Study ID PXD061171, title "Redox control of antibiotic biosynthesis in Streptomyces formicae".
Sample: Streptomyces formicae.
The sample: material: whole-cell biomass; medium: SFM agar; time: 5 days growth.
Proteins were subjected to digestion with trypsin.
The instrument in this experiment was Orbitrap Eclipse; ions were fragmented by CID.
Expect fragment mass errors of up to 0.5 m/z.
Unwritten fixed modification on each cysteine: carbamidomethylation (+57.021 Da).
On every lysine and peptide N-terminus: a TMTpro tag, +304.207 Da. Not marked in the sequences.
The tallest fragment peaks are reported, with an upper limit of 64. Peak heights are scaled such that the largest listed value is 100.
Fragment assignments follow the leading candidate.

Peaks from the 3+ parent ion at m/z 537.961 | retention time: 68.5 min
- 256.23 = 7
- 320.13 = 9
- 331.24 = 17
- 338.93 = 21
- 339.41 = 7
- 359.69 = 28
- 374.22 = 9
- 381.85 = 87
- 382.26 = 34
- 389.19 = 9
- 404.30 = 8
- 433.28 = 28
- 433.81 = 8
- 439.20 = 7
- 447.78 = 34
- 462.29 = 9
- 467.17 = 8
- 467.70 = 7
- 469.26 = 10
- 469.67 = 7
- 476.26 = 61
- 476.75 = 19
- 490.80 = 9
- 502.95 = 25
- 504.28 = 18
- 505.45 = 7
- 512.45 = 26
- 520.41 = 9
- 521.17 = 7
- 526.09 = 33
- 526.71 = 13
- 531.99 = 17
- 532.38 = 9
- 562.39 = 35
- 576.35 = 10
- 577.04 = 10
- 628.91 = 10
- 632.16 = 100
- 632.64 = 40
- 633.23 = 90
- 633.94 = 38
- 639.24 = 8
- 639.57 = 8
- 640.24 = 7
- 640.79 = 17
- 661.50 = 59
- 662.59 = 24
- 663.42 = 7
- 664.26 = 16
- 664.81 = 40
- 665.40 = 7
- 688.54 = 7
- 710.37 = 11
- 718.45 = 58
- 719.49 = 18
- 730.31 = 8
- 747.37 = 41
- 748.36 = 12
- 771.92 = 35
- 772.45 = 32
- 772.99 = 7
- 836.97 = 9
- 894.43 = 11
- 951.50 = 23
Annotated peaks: 389.19 is y3 +TLR | 504.28 is y4 +D | 632.16 is y5 +Q | 747.37 is y6 +D | 374.22 is y6++ | 894.43 is y7 +F | 447.78 is y7++ | 951.50 is y8 +G | 476.26 is y8++ | 526.09 is y9++ +V | 404.30 is b1 +V | 562.39 is b3 +TG | 661.50 is b4 +V | 718.45 is b5 +G | 433.28 is b6++ +F | 490.80 is b7++ +D | 730.31 is y6-NH3 | 710.37 is b11-H2O++ | 531.99 is prec-H2O+++ | 662.59 is b4 isotope | 748.36 is y6 isotope
Best hit: VTGVGFDQDTLR (0.99)
Calculated monoisotopic mass: 1610.8589 Da
Explained intensity: 43%
Bonds covered: 8 of 11
Residues the ladder does not order: T2-G3, T10-R12